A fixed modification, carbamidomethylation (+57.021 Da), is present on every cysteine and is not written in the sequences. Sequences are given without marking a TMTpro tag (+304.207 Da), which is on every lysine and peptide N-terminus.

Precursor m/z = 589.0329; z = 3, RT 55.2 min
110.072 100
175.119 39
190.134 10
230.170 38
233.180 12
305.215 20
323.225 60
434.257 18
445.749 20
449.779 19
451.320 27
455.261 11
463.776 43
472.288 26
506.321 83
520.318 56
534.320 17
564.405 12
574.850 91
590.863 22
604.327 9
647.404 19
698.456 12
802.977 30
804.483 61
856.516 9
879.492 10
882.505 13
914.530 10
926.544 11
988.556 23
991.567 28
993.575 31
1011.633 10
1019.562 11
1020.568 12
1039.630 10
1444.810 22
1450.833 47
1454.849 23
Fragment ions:
mz,ion
175.12,y_1 +R
472.29,y_4 +PTV
698.46,y_6 +LL
914.53,y_8 +SE
534.32,b_4^2
590.86,b_5^2 +L
647.40,b_6^2 +L
455.26,y_4-NH3
305.22,whole tag
Proposed peptide: NKSELLPTVR [fairly high, 90%]
PTMs: only the fixed ones | Calculated mass: 1764.0755 Da | Share of listed intensity explained: 16% | Bonds covered: 5 of 9 | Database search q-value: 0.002 | Protein: Multifunctional protein CAD (CAD, P27708) | Position in protein: 1324-1333 | Organism: Homo sapiens | Order not shown by the fragments: N1-K2, S3-E4, P7-V9

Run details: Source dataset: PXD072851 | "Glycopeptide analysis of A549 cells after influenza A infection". Sample details: organism: Homo sapiens; influenza A virus; strain: A549; material: cells; fraction: F14. Proteolysis: trypsin. Fragmentation mode: HCD.